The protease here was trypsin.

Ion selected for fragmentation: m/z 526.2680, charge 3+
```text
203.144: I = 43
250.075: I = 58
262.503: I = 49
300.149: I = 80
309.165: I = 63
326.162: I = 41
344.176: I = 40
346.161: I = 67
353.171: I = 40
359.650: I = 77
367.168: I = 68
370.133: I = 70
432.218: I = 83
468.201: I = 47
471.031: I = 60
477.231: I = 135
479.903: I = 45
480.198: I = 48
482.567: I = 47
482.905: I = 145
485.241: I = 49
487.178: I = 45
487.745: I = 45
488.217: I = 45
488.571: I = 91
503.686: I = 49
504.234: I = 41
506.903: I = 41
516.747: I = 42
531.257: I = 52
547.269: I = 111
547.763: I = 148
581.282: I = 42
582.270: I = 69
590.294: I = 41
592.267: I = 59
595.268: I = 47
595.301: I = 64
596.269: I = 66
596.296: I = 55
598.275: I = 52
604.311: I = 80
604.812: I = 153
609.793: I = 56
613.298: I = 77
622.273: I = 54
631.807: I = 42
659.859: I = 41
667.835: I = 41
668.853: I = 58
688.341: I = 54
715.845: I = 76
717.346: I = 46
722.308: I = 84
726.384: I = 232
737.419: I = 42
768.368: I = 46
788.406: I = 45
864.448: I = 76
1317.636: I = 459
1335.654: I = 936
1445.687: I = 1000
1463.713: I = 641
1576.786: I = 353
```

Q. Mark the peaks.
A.
ion	m/z
y4	485.241
y5 +Q	613.298
y6 +L	726.384
y7^2 +H	432.218
y9^2 +TE	547.269
y11 +EL	1335.654
y12 +Q	1463.713
y12^3	488.571
b10^2	590.294
b12^2 +NH	715.845
y5-17	596.269
y8-18^2	487.745
y10-17^2	595.301
y11-18	1317.636
y12-18	1445.687
parent	1576.786
internal-ELT	344.176

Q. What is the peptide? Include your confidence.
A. {"IQELTEHLQSNHK": "99%"}